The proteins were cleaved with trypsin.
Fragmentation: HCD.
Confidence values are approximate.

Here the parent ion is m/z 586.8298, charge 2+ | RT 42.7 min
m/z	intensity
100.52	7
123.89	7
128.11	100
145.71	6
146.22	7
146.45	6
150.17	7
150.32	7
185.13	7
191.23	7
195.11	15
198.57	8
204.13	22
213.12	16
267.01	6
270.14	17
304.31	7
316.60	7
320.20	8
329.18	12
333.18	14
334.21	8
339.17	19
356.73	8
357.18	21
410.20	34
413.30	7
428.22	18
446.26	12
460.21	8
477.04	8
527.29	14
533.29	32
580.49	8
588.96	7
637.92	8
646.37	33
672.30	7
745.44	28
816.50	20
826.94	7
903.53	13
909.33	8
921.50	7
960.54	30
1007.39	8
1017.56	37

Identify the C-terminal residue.
Lysine, symbol K.

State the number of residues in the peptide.
Residues: 12.

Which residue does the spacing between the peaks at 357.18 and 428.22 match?
The gap is 71.04, which matches alanine (A), residue mass 71.04.

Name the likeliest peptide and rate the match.
(+42.01)-LGGSAVISLEGK (0.99)

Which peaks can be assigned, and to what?
128.11 = a1, 1017.56 = y11, 410.20 = b5-18, 646.37 = y6, 533.29 = y5, 960.54 = y10, 745.44 = y7, 204.13 = y2, 357.18 = b4, 816.50 = y8, 339.17 = b4-18, 428.22 = b5, 270.14 = b3, 213.12 = b2, 195.11 = b2-18, 333.18 = y3, 527.29 = b6, 903.53 = y9, 329.18 = a4, 446.26 = y4, 185.13 = a2

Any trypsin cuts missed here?
None present.